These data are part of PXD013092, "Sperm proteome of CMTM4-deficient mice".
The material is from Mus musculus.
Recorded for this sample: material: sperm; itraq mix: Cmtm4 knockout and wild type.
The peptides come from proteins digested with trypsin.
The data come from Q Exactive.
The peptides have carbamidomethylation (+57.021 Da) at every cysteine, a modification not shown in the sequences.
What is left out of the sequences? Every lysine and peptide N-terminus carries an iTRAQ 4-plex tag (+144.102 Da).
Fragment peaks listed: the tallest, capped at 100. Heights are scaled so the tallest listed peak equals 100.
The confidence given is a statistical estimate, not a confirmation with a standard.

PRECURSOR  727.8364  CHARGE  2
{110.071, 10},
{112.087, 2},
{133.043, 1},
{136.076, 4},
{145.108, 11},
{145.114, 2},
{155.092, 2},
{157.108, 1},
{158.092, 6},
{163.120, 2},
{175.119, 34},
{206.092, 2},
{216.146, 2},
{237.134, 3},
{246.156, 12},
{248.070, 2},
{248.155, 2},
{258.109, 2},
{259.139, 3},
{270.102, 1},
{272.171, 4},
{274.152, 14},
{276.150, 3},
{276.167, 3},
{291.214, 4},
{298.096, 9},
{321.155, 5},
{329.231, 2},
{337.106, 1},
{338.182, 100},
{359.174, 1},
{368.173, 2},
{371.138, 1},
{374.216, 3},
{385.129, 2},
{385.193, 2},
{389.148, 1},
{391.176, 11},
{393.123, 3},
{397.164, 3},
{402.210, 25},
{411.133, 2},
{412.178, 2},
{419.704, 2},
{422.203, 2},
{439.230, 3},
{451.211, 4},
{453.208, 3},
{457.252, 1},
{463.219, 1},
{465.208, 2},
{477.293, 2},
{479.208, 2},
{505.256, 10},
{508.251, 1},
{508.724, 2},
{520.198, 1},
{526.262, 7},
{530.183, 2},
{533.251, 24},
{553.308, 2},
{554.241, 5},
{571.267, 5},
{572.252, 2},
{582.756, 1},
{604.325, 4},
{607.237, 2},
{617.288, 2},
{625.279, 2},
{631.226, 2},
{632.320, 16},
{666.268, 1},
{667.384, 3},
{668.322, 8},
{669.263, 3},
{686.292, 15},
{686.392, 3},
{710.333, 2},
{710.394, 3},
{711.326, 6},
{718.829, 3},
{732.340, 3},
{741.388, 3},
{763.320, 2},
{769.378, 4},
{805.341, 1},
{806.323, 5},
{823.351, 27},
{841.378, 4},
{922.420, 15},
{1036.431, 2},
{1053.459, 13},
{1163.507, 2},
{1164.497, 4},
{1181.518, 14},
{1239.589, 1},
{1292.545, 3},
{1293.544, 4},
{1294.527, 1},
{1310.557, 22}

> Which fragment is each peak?
175.119 (y1), 276.167 (y2), 439.230 (y3), 526.262 (y4), 686.292 (y5), 823.351 (y6), 412.178 (y6++), 922.420 (y7), 1053.459 (y8), 1181.518 (y9), 274.152 (b1), 402.210 (b2), 533.251 (b3), 632.320 (b4), 769.378 (b5), 385.193 (b5++), 465.208 (b6++), 508.724 (b7++), 157.108 (y1-H2O), 158.092 (y1-NH3), 259.139 (y2-NH3), 422.203 (y3-NH3), 508.251 (y4-H2O), 669.263 (y5-NH3), 805.341 (y6-H2O), 806.323 (y6-NH3), 1036.431 (y8-NH3), 1163.507 (y9-H2O), 1164.497 (y9-NH3), 246.156 (a1), 374.216 (a2), 505.256 (a3), 604.325 (a4), 741.388 (a5), 718.829 (precursor-H2O++), 237.134 (internal VH), 248.070 (internal CS), 270.102 (internal HC-CO), 298.096 (internal HC), 359.174 (internal QMV), 368.173 (internal MVH), 385.129 (internal HCS), 393.123 (internal CSY-H2O), 397.164 (internal VHC), 411.133 (internal CSY), 110.071 (immonium H), 112.087 (immonium R-NH3), 133.043 (immonium C(cam)), 136.076 (immonium Y), 145.108 (intact tag)

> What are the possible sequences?
EQMVHCSYTR - 99%

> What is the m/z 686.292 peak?
m/z 686.292 represents y5, namely the last 5 residues (CSYTR), charge 1+.